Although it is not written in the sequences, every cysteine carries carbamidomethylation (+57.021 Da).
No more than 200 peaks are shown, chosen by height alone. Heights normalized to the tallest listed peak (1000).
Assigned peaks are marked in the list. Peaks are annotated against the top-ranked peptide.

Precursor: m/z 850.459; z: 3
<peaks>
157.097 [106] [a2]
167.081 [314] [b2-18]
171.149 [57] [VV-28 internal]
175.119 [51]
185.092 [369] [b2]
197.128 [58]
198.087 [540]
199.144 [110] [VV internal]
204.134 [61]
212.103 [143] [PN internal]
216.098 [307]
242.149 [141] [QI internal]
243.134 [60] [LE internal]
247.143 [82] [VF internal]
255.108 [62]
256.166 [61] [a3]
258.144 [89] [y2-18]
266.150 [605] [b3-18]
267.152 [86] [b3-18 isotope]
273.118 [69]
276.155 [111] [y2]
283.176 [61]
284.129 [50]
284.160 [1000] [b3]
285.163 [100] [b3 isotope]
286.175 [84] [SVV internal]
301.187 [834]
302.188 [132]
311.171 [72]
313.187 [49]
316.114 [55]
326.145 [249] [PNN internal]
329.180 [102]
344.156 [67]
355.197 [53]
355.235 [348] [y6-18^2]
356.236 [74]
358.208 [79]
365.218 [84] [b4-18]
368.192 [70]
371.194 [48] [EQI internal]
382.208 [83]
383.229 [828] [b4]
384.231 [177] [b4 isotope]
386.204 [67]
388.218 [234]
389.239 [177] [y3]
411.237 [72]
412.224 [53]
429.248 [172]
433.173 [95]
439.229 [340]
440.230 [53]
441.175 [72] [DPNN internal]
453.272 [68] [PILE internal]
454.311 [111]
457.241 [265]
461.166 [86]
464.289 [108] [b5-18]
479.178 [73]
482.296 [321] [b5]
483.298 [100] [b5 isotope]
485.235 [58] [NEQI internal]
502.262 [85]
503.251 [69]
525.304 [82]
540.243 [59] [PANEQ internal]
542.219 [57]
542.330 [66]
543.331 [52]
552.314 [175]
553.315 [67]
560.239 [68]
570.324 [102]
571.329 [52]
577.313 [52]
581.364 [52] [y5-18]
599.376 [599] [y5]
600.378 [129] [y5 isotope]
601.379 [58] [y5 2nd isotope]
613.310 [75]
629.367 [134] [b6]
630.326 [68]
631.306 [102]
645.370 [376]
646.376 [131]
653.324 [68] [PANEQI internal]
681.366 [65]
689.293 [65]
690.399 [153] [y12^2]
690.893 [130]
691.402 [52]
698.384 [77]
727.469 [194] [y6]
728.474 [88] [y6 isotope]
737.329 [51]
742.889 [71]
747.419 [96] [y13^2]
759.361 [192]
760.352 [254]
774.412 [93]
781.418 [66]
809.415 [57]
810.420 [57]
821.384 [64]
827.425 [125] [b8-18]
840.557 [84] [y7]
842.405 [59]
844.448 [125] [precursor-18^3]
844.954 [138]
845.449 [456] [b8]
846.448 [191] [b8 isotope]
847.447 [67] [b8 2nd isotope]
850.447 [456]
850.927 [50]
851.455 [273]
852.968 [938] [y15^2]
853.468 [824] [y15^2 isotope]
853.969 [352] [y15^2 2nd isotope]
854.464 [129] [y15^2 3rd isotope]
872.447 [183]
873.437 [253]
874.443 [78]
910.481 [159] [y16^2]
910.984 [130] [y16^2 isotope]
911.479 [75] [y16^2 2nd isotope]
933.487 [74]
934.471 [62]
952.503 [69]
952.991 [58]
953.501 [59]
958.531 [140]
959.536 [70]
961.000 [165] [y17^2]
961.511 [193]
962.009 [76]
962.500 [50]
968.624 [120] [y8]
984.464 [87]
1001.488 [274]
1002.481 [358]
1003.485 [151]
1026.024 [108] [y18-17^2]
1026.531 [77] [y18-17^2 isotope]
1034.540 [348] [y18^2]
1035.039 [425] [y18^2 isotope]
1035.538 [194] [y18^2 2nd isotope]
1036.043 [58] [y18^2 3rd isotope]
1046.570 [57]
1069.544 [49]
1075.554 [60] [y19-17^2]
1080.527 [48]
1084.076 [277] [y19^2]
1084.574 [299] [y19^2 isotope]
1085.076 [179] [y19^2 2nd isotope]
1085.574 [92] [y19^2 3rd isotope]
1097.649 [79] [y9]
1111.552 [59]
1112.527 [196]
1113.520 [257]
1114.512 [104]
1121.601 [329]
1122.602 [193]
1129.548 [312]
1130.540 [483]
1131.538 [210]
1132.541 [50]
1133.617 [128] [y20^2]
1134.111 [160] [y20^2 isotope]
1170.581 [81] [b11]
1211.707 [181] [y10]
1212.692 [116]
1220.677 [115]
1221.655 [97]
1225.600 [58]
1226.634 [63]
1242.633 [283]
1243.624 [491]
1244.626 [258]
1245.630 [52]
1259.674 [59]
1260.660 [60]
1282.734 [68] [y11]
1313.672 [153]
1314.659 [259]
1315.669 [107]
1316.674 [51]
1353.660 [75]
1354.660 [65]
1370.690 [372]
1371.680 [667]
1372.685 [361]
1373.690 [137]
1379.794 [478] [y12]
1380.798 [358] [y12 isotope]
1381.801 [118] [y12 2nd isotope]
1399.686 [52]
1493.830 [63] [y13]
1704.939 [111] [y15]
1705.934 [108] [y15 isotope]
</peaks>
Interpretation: PSVVVFTDPNNPANEQIKPILEK
ID confidence: secure, 99%
Chemical formula: C115H185N29O36 | Intensity explained: 48% | Backbone bonds with an ion: 18 of 22 | Observed mass: 2548.355 Da

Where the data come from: Sample from Aquifex aeolicus. Conditions of this sample: strain: VF5; material: cells; medium: SME mineral medium with thiosulfate under H2/CO2; time: late exponential phase; extract: total protein extract (5% SDS), S-Trap digestion. The enzyme used for digestion was trypsin. Instrument: Q Exactive, HCD.